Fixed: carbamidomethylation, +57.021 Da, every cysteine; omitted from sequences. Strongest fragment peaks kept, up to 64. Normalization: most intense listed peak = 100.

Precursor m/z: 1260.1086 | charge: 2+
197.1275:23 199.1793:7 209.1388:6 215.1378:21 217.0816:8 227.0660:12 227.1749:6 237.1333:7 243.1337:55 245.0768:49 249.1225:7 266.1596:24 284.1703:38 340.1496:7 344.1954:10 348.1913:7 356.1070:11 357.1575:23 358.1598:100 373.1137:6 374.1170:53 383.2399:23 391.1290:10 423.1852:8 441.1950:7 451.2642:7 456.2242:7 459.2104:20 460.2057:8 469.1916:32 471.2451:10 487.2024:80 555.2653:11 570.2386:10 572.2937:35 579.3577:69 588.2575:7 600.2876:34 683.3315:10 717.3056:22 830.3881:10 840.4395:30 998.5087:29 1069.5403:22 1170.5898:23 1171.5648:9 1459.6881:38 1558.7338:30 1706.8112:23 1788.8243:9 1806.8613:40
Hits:
  IEDELITFVCETASATCPVVHK: secure, 99%
Modifications: only the fixed ones
Formula: C109H175N27O37S2
Calculated monoisotopic mass: 2518.2084 Da
Precursor mass error: -2.3 ppm
Intensity explained: 84%
Bonds covered: 13 of 21
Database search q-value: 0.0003
From protein: Collagen alpha-1(XIV) chain (COL14A1, Q05707)
Residues: 1201-1222
Measured neutral mass: 2518.203 Da
Fragment ions:
197.1275 23 int. PV
199.1793 7 int. LI-CO
209.1388 6 int. VH-CO
215.1378 21 a2
217.0816 8 int. ED-CO
227.0660 12 int. ED-H2O
227.1749 6 int. LI
237.1333 7 int. VH
243.1337 55 b2
245.0768 49 int. ED
249.1225 7 int. TF
266.1596 24 y2-H2O
284.1703 38 y2
340.1496 7 b3-H2O
344.1954 10 ?
348.1913 7 int. TFV
356.1070 11 int. EDE-H2O
357.1575 23 int. CPV
358.1598 100 b3
373.1137 6 ?
374.1170 53 int. EDE
383.2399 23 y3
391.1290 10 int. CET
423.1852 8 ?
441.1950 7 ?
451.2642 7 ?
456.2242 7 int. CPVV
459.2104 20 a4
460.2057 8 ?
469.1916 32 b4-H2O
471.2451 10 int. DELI
487.2024 80 b4
555.2653 11 ?
570.2386 10 ?
572.2937 35 a5
579.3577 69 y5
588.2575 7 ?
600.2876 34 b5
683.3315 10 ?
717.3056 22 ?
830.3881 10 ?
840.4395 30 y7
998.5087 29 y9
1069.5403 22 y10
1170.5898 23 y11
1171.5648 9 ?
1459.6881 38 ?
1558.7338 30 y14
1706.8112 23 ?
1788.8243 9 y16-H2O
1806.8613 40 y16

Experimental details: Sample origin: Homo sapiens. Recorded for this sample: material: skin, inner arm (sun-protected). Proteolytic enzyme: trypsin. The data come from LTQ Orbitrap Velos.